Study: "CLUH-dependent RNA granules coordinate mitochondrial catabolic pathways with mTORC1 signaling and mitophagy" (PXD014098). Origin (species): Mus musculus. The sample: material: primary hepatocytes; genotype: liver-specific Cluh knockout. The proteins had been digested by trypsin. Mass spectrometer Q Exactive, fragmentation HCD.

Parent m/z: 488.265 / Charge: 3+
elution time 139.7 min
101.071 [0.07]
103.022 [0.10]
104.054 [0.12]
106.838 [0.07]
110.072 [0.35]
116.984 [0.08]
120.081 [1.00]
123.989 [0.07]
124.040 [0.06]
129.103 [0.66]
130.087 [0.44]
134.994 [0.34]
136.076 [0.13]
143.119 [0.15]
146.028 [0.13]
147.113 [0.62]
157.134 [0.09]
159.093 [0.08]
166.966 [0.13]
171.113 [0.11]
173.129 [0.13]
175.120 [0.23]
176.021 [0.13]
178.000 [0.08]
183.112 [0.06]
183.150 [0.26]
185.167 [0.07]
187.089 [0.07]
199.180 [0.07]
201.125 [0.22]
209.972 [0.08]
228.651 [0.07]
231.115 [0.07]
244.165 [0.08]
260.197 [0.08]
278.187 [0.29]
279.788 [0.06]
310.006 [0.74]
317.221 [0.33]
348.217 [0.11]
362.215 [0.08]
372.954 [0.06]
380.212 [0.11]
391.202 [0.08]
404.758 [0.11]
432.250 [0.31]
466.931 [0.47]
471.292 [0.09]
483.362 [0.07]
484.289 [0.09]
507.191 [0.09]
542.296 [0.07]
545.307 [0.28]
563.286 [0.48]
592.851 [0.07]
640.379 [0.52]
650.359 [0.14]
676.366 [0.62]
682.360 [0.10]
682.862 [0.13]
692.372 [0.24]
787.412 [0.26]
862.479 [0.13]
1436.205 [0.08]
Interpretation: VDRLVGM[+15.9949]LMDGLK
Chance of being right: 0.99
Alternative assignments: none
Modified residues: oxidation on M7
Elemental formula: C62H111N17O19S2
Monoisotopic mass: 1461.7684 Da
Cleavages seen: 9 of 12
Neutral mass: 1461.773 Da
Fragment assignments:
101.071 [0.07] <unassigned>
103.022 [0.10] <unassigned>
104.054 [0.12] <M immonium>
106.838 [0.07] <unassigned>
110.072 [0.35] <unassigned>
116.984 [0.08] <unassigned>
120.081 [1.00] <unassigned>
123.989 [0.07] <unassigned>
124.040 [0.06] <unassigned>
129.103 [0.66] <y1-H2O>
130.087 [0.44] <y1-NH3>
134.994 [0.34] <unassigned>
136.076 [0.13] <unassigned>
143.119 [0.15] <unassigned>
146.028 [0.13] <unassigned>
147.113 [0.62] <y1>
157.134 [0.09] <unassigned>
159.093 [0.08] <unassigned>
166.966 [0.13] <unassigned>
171.113 [0.11] <unassigned>
173.129 [0.13] <unassigned>
175.120 [0.23] <unassigned>
176.021 [0.13] <unassigned>
178.000 [0.08] <unassigned>
183.112 [0.06] <unassigned>
183.150 [0.26] <unassigned>
185.167 [0.07] <unassigned>
187.089 [0.07] <unassigned>
199.180 [0.07] <unassigned>
201.125 [0.22] <unassigned>
209.972 [0.08] <unassigned>
228.651 [0.07] <unassigned>
231.115 [0.07] <unassigned>
244.165 [0.08] <unassigned>
260.197 [0.08] <y2>
278.187 [0.29] <unassigned>
279.788 [0.06] <unassigned>
310.006 [0.74] <unassigned>
317.221 [0.33] <y3>
348.217 [0.11] <unassigned>
362.215 [0.08] <unassigned>
372.954 [0.06] <unassigned>
380.212 [0.11] <unassigned>
391.202 [0.08] <unassigned>
404.758 [0.11] <unassigned>
432.250 [0.31] <y4>
466.931 [0.47] <precursor-CH4SO^3>
471.292 [0.09] <unassigned>
483.362 [0.07] <unassigned>
484.289 [0.09] <b4>
507.191 [0.09] <unassigned>
542.296 [0.07] <unassigned>
545.307 [0.28] <unassigned>
563.286 [0.48] <y5>
592.851 [0.07] <unassigned>
640.379 [0.52] <b6>
650.359 [0.14] <y12-CH4SO^2>
676.366 [0.62] <y6>
682.360 [0.10] <y12^2>
682.862 [0.13] <y12^2 M+1>
692.372 [0.24] <unassigned>
787.412 [0.26] <b7>
862.479 [0.13] <unassigned>
1436.205 [0.08] <unassigned>